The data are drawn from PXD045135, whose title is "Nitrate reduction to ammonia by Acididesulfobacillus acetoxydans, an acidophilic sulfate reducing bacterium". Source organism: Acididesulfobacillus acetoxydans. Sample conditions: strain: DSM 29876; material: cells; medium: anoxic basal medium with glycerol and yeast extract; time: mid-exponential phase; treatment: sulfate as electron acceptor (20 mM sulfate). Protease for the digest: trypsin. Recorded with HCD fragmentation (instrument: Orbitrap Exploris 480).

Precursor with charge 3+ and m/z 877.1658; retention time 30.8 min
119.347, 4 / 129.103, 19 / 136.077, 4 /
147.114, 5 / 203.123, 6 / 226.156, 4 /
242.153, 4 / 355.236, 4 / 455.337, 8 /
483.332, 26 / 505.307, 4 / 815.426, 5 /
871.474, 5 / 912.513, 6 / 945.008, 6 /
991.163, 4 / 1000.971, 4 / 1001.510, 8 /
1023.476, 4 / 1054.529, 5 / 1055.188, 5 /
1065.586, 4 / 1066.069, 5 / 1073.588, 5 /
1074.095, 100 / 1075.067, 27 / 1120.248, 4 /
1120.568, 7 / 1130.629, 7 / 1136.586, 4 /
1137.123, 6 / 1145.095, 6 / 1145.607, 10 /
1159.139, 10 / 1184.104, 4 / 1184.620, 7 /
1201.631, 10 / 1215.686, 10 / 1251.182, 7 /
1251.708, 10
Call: KALGIPPEIRVPALTPLGYPNQER (prob. 0.90)
PTMs: none; Molecular formula: C120H197N33O33; Theoretical neutral mass: 2628.4752 Da; Protein's organism: Acididesulfobacillus acetoxydans; Neutral mass: 2628.476 Da
Fragment assignments: y16++ = 912.513, y19++ = 1074.095, y20++ = 1130.629, y21++ = 1159.139, y22++ = 1215.686, b5+ = 483.332, y19-NH3++ = 1065.586, a5+ = 455.337, int ALG = 242.153, int ALGI = 355.236, imm. Y = 136.077